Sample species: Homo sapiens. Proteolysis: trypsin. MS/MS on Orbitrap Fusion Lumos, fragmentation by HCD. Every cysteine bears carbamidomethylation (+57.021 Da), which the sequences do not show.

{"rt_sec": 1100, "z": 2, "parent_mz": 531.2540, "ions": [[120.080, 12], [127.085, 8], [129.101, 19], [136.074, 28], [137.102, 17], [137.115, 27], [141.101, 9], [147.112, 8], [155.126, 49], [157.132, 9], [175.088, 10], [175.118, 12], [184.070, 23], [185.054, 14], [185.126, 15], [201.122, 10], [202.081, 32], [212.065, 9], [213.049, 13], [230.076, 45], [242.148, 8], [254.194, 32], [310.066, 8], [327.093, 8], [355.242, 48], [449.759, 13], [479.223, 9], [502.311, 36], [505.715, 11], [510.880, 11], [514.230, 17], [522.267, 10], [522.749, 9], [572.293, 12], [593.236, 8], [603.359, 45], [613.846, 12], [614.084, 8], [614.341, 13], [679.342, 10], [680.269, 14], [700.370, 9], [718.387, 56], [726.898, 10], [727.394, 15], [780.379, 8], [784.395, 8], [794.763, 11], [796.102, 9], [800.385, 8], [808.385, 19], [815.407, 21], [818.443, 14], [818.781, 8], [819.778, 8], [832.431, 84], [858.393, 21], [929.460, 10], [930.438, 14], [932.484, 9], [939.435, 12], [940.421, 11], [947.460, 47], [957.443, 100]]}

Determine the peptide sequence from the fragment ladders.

For precursor m/z 531.2540 and charge 2+: neutral mass 1060.493 Da.

We read the y series from the C-terminus, starting from water plus a proton (19.018):
y1 155.126: +136.108 = K(+8.01)
y2 254.194: +99.068 = V
y3 355.242: +101.048 = T
y4 502.311: +147.069 = F
y5 603.359: +101.048 = T
y6 718.387: +115.028 = D
y7 832.431: +114.044 = N
y8 947.460: +115.029 = D
From the last y ion to the whole peptide (MH+): 114.04 = N

NDNDTFTVK[Label:13C(6)15N(2)], calculated mass 1060.492 Da, is the peptide that was matched.

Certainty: 99%
Annotated peaks: 120.080 = imm(F), 137.115 = y(1)-H2O, 155.126 = y(1), 201.122 = int. TV, 202.081 = a(2), 212.065 = b(2)-H2O, 213.049 = b(2)-NH3, 230.076 = b(2), 254.194 = y(2), 327.093 = b(3)-NH3, 355.242 = y(3), 502.311 = y(4), 522.749 = precursor-NH3 2+, 603.359 = y(5), 700.370 = y(6)-H2O, 718.387 = y(6), 815.407 = y(7)-NH3, 832.431 = y(7), 929.460 = y(8)-H2O, 930.438 = y(8)-NH3, 947.460 = y(8)